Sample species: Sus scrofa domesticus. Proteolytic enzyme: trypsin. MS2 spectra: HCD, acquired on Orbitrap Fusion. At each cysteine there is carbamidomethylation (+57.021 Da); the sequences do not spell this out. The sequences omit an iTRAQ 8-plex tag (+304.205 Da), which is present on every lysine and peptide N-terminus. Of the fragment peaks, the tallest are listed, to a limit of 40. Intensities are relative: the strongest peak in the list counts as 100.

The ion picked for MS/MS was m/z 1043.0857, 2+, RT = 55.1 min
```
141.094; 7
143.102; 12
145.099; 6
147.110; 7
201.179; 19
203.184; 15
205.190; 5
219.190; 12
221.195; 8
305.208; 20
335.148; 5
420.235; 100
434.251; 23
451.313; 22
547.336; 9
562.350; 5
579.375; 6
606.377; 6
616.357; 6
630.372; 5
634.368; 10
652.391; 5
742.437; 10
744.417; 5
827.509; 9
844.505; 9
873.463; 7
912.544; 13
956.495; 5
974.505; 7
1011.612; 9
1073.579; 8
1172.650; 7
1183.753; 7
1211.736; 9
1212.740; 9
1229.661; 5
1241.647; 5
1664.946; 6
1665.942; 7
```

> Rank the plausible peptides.
ELSPLPESYLSNK
Conf.: 0.90

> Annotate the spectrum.
434.251 b1, 451.313 y1, 547.336 b2, 606.377 a3, 616.357 b3-H2O, 634.368 b3, 652.391 y3, 844.505 b5, 1241.647 y8
Probably co-isolated: DPLNETVVGLYQK/2 at m/z 1042.59, with 579.375 y2, 630.372 b3, 742.437 y3, 744.417 b4, 873.463 b5, 912.544 y5, 974.505 b6, 1011.612 y6, 1073.579 b7, 1229.661 b9, 1664.946 y12